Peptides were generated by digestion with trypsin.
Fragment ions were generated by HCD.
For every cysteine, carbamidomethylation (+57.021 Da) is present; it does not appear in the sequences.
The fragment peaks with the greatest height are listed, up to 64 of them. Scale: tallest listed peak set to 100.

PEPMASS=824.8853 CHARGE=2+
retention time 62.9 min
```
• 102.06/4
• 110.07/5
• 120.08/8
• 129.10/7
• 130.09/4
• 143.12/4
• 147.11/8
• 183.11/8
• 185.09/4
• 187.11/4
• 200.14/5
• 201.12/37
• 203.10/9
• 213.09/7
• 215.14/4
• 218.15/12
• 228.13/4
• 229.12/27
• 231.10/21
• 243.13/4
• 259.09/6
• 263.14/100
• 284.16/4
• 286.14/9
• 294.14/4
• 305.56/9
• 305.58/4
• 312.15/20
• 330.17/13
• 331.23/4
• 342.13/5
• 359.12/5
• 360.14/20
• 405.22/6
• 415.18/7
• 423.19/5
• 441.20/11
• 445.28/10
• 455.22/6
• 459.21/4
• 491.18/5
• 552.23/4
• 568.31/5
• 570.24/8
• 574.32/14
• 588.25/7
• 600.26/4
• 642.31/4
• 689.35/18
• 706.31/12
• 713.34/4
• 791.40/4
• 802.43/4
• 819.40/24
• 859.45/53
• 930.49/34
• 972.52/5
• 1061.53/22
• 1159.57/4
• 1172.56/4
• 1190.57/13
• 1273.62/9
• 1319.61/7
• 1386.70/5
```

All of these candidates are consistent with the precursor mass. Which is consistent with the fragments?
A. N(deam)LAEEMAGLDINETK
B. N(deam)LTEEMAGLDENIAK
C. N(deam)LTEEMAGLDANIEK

B, namely N(deam)LTEEMAGLDENIAK.

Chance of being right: 0.90
What each peak is: immonium E at 102.06; y1-18 at 129.10; y1-17 at 130.09; y1 at 147.11; y2-18 at 200.14; a2 at 201.12; int(TE-28) at 203.10; int(TE-18) at 213.09; int(LT) at 215.14; y2 at 218.15; int(NI) at 228.13; b2 at 229.12; int(TE) at 231.10; int(EE) at 259.09; int(GLD) at 286.14; b3-18 at 312.15; b3 at 330.17; y3 at 331.23; int(TEE-18) at 342.13; int(DEN) at 359.12; int(TEE) at 360.14; int(GLDE) at 415.18; b4-18 at 441.20; y4 at 445.28; b4 at 459.21; int(TEEM) at 491.18; b5-18 at 570.24; y5 at 574.32; b5 at 588.25; y6 at 689.35; y7 at 802.43; y8 at 859.45; y9 at 930.49; y10 at 1061.53; y11-18 at 1172.56; y11 at 1190.57; y12 at 1319.61